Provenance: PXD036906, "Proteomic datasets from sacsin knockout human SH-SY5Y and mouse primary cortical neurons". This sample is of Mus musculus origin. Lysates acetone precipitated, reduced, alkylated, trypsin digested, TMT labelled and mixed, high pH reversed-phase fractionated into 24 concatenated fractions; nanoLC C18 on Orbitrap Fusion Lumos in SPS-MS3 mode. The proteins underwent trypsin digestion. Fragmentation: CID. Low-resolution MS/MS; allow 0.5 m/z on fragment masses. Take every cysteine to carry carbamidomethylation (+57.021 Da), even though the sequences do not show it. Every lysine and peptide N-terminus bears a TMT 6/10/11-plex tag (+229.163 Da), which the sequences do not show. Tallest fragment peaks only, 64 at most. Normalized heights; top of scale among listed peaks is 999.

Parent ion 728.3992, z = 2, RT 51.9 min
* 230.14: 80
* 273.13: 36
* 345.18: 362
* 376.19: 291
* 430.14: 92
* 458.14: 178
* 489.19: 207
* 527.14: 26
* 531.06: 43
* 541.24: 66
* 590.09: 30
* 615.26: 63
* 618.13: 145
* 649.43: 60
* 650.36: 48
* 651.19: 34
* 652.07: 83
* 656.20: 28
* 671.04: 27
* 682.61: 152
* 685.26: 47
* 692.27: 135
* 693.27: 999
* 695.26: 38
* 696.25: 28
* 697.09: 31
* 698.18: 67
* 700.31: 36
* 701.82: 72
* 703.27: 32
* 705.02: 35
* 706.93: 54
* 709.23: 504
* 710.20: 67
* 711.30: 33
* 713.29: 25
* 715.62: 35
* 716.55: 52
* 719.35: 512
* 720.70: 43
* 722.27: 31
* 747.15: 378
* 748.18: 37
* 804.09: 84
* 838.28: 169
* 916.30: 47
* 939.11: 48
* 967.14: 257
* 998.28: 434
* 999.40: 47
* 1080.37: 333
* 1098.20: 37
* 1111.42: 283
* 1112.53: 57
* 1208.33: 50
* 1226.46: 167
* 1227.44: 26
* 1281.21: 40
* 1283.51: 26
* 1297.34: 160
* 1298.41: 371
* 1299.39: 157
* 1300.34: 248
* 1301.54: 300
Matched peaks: {"376.19": "y1 +K", "489.19": "y2 +L", "652.07": "y3 +Y", "709.23": "y4 +G", "838.28": "y5 +E", "998.28": "y6 +C", "1111.42": "y7 +I", "345.18": "b1 +D", "458.14": "b2 +I", "618.13": "b3 +C", "747.15": "b4 +E", "804.09": "b5 +G", "967.14": "b6 +Y", "1080.37": "b7 +L", "692.27": "y4-NH3", "430.14": "a2", "590.09": "a3", "719.35": "precursor-H2O²⁺", "710.20": "y4 13C", "748.18": "b4 13C", "999.40": "y6 13C", "1112.53": "y7 13C"}
Proposed peptide: DICEGYLK (confidence 99%)
Mods: only the fixed ones
Chemical formula: C59[13C]8H108N12[15N]2O19S
Calculated mass: 1454.7845 Da
Precursor error: -0.4 ppm
Backbone bonds with an ion: 7 of 7
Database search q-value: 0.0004
Taxon: Mus musculus
Precursor neutral mass: 1454.784 Da
Residues the ladder does not order: none